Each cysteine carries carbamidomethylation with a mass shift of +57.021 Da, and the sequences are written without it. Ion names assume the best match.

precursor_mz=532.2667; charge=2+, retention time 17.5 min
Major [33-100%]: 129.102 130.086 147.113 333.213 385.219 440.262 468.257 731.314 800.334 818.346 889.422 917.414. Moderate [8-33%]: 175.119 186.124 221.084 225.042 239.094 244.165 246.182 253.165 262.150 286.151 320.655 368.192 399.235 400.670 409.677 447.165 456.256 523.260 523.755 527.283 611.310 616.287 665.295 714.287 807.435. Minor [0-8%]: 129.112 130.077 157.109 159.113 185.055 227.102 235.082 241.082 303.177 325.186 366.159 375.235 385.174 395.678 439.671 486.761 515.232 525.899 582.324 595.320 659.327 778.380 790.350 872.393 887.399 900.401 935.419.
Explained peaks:
| m/z | ion |
|---|---|
| 147.113 | y1 |
| 246.182 | y2 |
| 333.213 | y3 |
| 665.295 | y6 |
| 778.380 | y7 |
| 286.151 | b2 |
| 399.235 | b3 |
| 456.256 | b4 |
| 616.287 | b5 |
| 731.314 | b6 |
| 366.159 | b6++ |
| 818.346 | b7 |
| 409.677 | b7++ |
| 917.414 | b8 |
| 129.102 | y1-H2O |
| 130.086 | y1-NH3 |
| 714.287 | b6-NH3 |
| 800.334 | b7-H2O |
| 400.670 | b7-H2O++ |
| 129.112 | a1 |
| 790.350 | a7 |
| 889.422 | a8 |
| 523.260 | p-H2O++ |
| 523.755 | p-NH3++ |
Proposed sequence: RELGCDSVK
Confidence: 99%
Other candidates: none found
Modified residues: only the fixed ones | Chemical formula: C42H74N14O16S | Monoisotopic mass: 1062.5128 Da | Backbone bonds with an ion: 7 of 8 | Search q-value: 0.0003 | Protein match: protein-ribulosamine 3-kinase (FN3KRP, Q0P592) | Protein positions: 7-15 | Taxon: Bos taurus

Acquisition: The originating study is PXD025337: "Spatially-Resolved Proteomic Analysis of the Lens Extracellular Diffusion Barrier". Sampled organism(s): Bos taurus. Experimental condition: material: lens cortex (laser capture microdissected). Protease: trypsin. MS2 spectra: HCD, acquired on Q Exactive Plus.